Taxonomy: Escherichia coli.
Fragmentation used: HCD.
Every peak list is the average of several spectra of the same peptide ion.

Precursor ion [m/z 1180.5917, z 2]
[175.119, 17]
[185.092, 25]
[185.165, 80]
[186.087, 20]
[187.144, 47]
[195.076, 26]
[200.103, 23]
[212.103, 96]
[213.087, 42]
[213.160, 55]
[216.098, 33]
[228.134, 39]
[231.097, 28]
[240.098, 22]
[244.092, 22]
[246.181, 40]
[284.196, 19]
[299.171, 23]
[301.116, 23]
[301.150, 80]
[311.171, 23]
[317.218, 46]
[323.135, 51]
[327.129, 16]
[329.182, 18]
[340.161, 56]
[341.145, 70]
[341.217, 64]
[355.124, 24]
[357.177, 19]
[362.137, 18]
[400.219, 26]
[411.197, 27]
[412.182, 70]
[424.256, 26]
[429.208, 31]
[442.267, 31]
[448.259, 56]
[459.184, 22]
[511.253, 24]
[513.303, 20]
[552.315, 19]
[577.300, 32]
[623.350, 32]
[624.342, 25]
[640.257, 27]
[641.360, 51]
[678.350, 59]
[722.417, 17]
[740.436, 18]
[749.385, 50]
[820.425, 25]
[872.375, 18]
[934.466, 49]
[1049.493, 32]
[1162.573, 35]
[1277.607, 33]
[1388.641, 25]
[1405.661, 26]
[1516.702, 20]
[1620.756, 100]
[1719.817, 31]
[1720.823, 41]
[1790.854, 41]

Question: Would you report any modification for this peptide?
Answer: Negative.

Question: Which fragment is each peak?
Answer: 246.181 (y2 +VK), 317.218 (y3 +A), 448.259 (y4 +M), 577.300 (y5 +E), 678.350 (y6 +T), 749.385 (y7 +A), 820.425 (y8 +A), 934.466 (y9 +N), 1049.493 (y10 +D), 1162.573 (y11 +L), 1277.607 (y12 +D), 1405.661 (y13 +Q), 1620.756 (y15 +SQ), 1719.817 (y16 +V), 1790.854 (y17 +A), 213.160 (b2 +LV), 341.217 (b3 +Q), 442.267 (b4 +T), 641.360 (b6 +QA), 740.436 (b7 +V), 1388.641 (y13-17), 1516.702 (y14-17), 424.256 (b4-18), 552.315 (b5-18), 623.350 (b6-18), 624.342 (b6-17), 722.417 (b7-18), 185.165 (a2), 186.087 (internal-NA), 200.103 (internal-QA), 213.087 (internal-TE-18), 216.098 (internal-SQ), 228.134 (internal-VQ), 231.097 (internal-TE), 244.092 (internal-QD), 299.171 (internal-QAV), 301.116 (internal-DNA), 301.150 (internal-TQA), 311.171 (internal-VQT-18), 329.182 (internal-VQT), 357.177 (internal-QDL), 362.137 (internal-TEM), 400.219 (internal-TQAV), 429.208 (internal-QTQA), 459.184 (internal-SQQD), 1720.823 (y16 iso1)

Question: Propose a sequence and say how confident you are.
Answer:
* LVQTQAVSQQDLDNAATEMAVK (secure, 99%)

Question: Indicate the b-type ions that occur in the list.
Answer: b2, b3, b4, b6 and b7.

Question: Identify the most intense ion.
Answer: The peak at m/z 1620.756 is the ion y15, which here means the last 15 residues (SQQDLDNAATEMAVK), charge 1+.

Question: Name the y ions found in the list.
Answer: y2, y3, y4, y5, y6, y7, y8, y9, y10, y11, y12, y13, y15, y16 and y17.